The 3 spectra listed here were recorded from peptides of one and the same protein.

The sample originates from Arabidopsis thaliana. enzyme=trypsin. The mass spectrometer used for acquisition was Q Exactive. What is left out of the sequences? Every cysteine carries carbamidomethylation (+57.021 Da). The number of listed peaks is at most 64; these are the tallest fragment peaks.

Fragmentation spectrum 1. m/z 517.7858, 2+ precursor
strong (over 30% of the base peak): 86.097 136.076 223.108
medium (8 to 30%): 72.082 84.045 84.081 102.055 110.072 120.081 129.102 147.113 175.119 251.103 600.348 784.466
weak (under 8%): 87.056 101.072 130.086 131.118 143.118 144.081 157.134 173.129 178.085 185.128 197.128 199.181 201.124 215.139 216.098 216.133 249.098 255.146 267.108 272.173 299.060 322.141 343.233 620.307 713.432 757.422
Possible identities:
- SYAISQLPR (99%)
Peak annotations:
m/z 175.119: y1+
m/z 272.173: y2+
m/z 600.348: y5+
m/z 713.432: y6+
m/z 784.466: y7+
m/z 251.103: b2+
m/z 322.141: b3+
m/z 255.146: y2-NH3+
m/z 223.108: a2+
m/z 157.134: internal AI-CO
m/z 173.129: internal IS-CO
m/z 185.128: internal AI
m/z 201.124: internal IS
m/z 216.098: internal SQ
m/z 84.045: imm Q-NH3
m/z 86.097: imm L/I
m/z 101.072: imm Q
m/z 136.076: imm Y

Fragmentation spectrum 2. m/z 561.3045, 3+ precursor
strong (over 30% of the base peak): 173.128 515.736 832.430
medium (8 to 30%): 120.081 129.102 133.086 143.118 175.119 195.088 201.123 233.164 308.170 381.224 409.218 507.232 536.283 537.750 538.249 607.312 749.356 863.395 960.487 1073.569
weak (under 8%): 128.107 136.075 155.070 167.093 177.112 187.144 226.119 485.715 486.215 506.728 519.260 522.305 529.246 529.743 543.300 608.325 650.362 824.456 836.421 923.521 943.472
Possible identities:
- TVTLGHIQPQAPTYR (99%)
Peak annotations:
m/z 175.119: y1+
m/z 536.283: y4+
m/z 832.430: y7+
m/z 960.487: y8+
m/z 1073.569: y9+
m/z 201.123: b2+
m/z 519.260: y4-NH3+
m/z 173.128: a2+
m/z 167.093: internal GH-CO
m/z 195.088: internal GH
m/z 226.119: internal QP
m/z 308.170: internal LGH
m/z 409.218: internal TLGH
m/z 136.075: imm Y

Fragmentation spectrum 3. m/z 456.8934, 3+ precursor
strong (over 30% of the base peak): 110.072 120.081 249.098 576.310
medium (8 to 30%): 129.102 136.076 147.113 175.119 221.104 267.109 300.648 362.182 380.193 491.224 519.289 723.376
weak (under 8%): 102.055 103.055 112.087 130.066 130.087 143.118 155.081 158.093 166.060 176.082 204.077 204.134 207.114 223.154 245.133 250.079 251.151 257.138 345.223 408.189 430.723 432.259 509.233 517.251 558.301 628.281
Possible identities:
- EHLEHFGSSGLR (99%)
Peak annotations:
m/z 175.119: y1+
m/z 345.223: y3+
m/z 432.259: y4+
m/z 519.289: y5+
m/z 576.310: y6+
m/z 723.376: y7+
m/z 430.723: y8++
m/z 267.109: b2+
m/z 380.193: b3+
m/z 509.233: b4+
m/z 158.093: y1-NH3+
m/z 558.301: y6-H2O+
m/z 249.098: b2-H2O+
m/z 362.182: b3-H2O+
m/z 491.224: b4-H2O+
m/z 628.281: b5-H2O+
m/z 102.055: a1+
m/z 223.154: internal HL-CO
m/z 251.151: internal HL
m/z 517.251: internal HLEH
m/z 110.072: imm H
m/z 112.087: imm R-NH3
m/z 120.081: imm F

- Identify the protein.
  Phospholipid-transporting ATPase 3 (ALA3, Q9XIE6).

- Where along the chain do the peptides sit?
  TVTLGHIQPQAPTYR (22-36), EHLEHFGSSGLR (617-628), SYAISQLPR (1156-1164).

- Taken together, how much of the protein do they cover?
  Coverage = 36/1213 residues = 3%.